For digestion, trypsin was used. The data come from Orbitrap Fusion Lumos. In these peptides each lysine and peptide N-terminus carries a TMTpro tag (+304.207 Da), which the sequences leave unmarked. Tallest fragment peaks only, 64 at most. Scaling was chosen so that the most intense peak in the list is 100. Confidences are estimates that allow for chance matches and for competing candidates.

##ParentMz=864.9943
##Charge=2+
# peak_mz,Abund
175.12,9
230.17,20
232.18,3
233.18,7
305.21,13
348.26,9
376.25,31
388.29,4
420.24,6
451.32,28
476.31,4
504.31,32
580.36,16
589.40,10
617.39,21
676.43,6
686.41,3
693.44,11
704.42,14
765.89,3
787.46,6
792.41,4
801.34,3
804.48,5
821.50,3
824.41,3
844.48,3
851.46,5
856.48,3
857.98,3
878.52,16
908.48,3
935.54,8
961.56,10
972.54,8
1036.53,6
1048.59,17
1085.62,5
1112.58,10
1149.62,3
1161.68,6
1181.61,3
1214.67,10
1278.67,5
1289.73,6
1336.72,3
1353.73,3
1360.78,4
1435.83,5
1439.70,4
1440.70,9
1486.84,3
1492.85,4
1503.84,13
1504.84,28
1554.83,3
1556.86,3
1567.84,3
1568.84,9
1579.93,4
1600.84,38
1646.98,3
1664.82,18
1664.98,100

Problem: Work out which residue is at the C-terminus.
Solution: Lysine (K)

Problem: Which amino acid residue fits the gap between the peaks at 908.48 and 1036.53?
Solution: The spacing comes out at 128.05. That corresponds to glutamine (Q), residue mass 128.06.

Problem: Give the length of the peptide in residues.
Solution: Length: 10 residues.

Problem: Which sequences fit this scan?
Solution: AQISM[+15.9949]GQLEK
How sure: 99%
Next best: none

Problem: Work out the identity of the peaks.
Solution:
mz,ion
504.31,b2
376.25,b1
451.32,y1
617.39,b3
1048.59,y7-CH4SO
580.36,y2
878.52,y5
704.42,b4
305.21,whole tag
693.44,y3
1214.67,b9-CH4SO
961.56,y6-CH4SO
1112.58,y7
589.40,a3
348.26,a1
972.54,b7-CH4SO
1161.68,y8-CH4SO
787.46,b5-CH4SO
1289.73,y9-CH4SO
1036.53,b7
676.43,a4
804.48,y4-NH3
1085.62,b8-CH4SO
1278.67,b9
851.46,b5
476.31,a2
844.48,b6-CH4SO
1353.73,y9
821.50,y4
1149.62,b8
686.41,b4-H2O
908.48,b6
856.48,p-NH3(2+)

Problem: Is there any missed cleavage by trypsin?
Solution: Missed sites: 0.

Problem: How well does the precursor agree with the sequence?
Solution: Expected m/z 864.9941; deviation +0.2 ppm.